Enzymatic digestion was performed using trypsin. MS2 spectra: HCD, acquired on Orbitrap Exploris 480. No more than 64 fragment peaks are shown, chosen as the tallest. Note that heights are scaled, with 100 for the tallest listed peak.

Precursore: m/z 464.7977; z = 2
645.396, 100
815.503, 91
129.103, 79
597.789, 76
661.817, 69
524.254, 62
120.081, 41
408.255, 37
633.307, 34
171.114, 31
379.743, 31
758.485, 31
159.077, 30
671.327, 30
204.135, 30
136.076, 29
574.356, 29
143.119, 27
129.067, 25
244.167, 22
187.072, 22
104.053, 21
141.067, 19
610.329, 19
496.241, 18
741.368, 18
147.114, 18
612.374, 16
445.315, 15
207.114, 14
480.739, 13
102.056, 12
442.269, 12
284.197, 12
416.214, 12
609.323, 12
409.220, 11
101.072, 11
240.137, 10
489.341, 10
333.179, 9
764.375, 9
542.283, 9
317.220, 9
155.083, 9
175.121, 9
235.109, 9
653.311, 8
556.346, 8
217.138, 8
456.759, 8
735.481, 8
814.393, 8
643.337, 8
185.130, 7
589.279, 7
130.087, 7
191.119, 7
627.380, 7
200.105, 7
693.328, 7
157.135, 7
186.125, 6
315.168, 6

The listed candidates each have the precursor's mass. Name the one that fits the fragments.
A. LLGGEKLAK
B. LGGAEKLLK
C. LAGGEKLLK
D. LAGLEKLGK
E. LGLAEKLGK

Option E: LGLAEKLGK. The b and y ions that match come to 5 for A, 6 for B, 4 for C, 9 for D and 13 for E.

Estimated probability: 99%
Fragment ions:
* 645.396 = y_6
* 815.503 = y_8
* 129.103 = y_1-H2O
* 408.255 = y_8(2+)
* 171.114 = b_2
* 379.743 = y_7(2+)
* 758.485 = y_7
* 204.135 = y_2
* 574.356 = y_5
* 143.119 = a_2
* 147.114 = y_1
* 612.374 = b_6
* 445.315 = y_4
* 102.056 = imm E
* 442.269 = int(LAEK)
* 284.197 = b_3
* 317.220 = y_3
* 556.346 = y_5-H2O
* 130.087 = y_1-NH3
* 627.380 = y_6-H2O
* 186.125 = y_2-H2O